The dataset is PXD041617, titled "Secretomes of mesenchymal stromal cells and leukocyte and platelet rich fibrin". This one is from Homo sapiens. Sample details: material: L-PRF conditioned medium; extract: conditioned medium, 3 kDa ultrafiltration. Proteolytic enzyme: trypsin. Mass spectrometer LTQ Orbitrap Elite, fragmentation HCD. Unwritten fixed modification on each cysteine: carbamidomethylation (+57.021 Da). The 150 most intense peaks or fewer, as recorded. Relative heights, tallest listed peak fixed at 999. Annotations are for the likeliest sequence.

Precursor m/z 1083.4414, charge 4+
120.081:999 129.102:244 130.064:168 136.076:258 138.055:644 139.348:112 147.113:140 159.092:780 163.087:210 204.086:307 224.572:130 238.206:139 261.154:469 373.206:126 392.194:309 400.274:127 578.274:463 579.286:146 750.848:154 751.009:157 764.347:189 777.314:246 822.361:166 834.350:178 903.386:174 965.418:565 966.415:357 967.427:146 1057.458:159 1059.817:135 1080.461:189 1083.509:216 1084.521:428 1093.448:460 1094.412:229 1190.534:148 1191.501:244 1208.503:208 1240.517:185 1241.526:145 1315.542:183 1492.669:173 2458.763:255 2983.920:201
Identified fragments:
120.08 → imm. F
129.10 → y1-H2O
147.11 → y1
159.09 → imm. W
163.09 → a1
261.15 → y2
392.19 → y3
578.27 → y4
764.35 → y5
777.31 → b6
834.35 → b7
965.42 → y8
966.42 → y8 M+1
1080.46 → y9
1093.45 → b9
1094.41 → b18 2+
1191.50 → y10-NH3
1208.50 → y10
1240.52 → b10
1241.53 → b10 M+1
Candidate: [Carbamyl]-FFTSHNGMQFSTWDNDNDKFEGNCAEQDGSGWWMNK
Certainty: outside chance